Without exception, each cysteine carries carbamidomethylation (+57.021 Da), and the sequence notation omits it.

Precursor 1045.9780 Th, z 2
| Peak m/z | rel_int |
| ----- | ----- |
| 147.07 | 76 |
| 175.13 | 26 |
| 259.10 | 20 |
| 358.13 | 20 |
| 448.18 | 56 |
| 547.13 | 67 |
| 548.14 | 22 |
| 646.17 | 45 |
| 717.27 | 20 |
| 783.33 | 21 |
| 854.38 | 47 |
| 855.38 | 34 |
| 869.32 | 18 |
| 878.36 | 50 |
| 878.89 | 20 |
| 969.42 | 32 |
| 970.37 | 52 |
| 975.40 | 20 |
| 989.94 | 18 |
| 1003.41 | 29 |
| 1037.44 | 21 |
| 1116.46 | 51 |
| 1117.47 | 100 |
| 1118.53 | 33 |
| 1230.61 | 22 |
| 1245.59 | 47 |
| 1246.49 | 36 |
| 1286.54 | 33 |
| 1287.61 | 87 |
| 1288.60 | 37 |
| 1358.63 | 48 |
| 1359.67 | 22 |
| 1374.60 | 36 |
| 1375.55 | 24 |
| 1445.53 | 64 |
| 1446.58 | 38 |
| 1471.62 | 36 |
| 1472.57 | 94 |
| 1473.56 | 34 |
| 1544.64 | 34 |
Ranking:
* [Acetyl]-M[Oxidation]EEVVAEELDDEEQLVR - firm, 99%
Error: +2.5 ppm
Share of listed intensity explained: 39%
Bonds covered: 8 of 16
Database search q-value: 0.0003
Source protein: Deubiquitinase OTUD6B (Otud6b, Q8K2H2)
Residues: 1-17
Precursor neutral mass: 2089.941 Da
Order not fixed by the main ion series: M1-E3, D10-V16
Matched peaks: 175.13 [y(1)]; 1003.41 [y(8)]; 1116.46 [y(9)]; 1245.59 [y(10)]; 1374.60 [y(11)]; 1445.53 [y(12)]; 1544.64 [y(13)]; 448.18 [b(3)]; 547.13 [b(4)]; 646.17 [b(5)]; 717.27 [b(6)]; 975.40 [b(8)]; 548.14 [b(4) isotope]; 1246.49 [y(10) isotope]; 1375.55 [y(11) isotope]; 1446.58 [y(12) isotope]

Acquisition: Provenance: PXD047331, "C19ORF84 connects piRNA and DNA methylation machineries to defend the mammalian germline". Sample: Mus musculus. Enzymatic digestion was performed using trypsin. Note that the data were acquired on Orbitrap Fusion Lumos with HCD fragmentation. The fragment scans are low resolution (about ±0.5 m/z).